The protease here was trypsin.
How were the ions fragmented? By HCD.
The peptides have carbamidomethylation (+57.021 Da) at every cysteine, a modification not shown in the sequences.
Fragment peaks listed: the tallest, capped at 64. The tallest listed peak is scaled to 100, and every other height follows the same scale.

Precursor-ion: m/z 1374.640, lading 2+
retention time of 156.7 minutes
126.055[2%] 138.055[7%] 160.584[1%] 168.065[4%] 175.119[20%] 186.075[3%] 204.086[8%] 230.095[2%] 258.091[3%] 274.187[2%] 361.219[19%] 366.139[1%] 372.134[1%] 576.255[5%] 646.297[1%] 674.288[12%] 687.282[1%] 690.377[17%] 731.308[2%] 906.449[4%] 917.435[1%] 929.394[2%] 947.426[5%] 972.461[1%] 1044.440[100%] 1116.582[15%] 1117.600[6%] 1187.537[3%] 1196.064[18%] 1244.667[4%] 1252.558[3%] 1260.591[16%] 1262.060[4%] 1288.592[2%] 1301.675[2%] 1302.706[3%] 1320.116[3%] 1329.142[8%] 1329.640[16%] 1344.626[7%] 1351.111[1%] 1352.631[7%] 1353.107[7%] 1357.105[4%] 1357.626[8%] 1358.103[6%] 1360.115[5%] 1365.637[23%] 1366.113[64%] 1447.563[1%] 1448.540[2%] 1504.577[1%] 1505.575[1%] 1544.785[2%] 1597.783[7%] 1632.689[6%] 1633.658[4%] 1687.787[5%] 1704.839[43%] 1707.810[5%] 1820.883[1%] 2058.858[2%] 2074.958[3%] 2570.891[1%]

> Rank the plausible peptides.
1) VEECRGPTDCGWGKPISESLESVR - 99%

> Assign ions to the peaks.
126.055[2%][unassigned] 138.055[7%][unassigned] 160.584[1%][unassigned] 168.065[4%][unassigned] 175.119[20%][y1] 186.075[3%][unassigned] 204.086[8%][unassigned] 230.095[2%][unassigned] 258.091[3%][unassigned] 274.187[2%][y2] 361.219[19%][y3] 366.139[1%][unassigned] 372.134[1%][unassigned] 576.255[5%][unassigned] 646.297[1%][a5] 674.288[12%][b5] 687.282[1%][unassigned] 690.377[17%][y6] 731.308[2%][b6] 906.449[4%][y8] 917.435[1%][unassigned] 929.394[2%][unassigned] 947.426[5%][unassigned] 972.461[1%][unassigned] 1044.440[100%][b9] 1116.582[15%][y10] 1117.600[6%][unassigned] 1187.537[3%][y21-NH3 2+] 1196.064[18%][y21 2+] 1244.667[4%][y11] 1252.558[3%][unassigned] 1260.591[16%][y22 2+] 1262.060[4%][unassigned] 1288.592[2%][unassigned] 1301.675[2%][unassigned] 1302.706[3%][unassigned] 1320.116[3%][unassigned] 1329.142[8%][unassigned] 1329.640[16%][unassigned] 1344.626[7%][unassigned] 1351.111[1%][unassigned] 1352.631[7%][unassigned] 1353.107[7%][unassigned] 1357.105[4%][unassigned] 1357.626[8%][unassigned] 1358.103[6%][unassigned] 1360.115[5%][unassigned] 1365.637[23%][p-H2O 2+] 1366.113[64%][p-NH3 2+] 1447.563[1%][b12] 1448.540[2%][unassigned] 1504.577[1%][b13] 1505.575[1%][b13 iso1] 1544.785[2%][y14] 1597.783[7%][unassigned] 1632.689[6%][b14] 1633.658[4%][unassigned] 1687.787[5%][y15-NH3] 1704.839[43%][y15] 1707.810[5%][unassigned] 1820.883[1%][unassigned] 2058.858[2%][unassigned] 2074.958[3%][y19] 2570.891[1%][unassigned]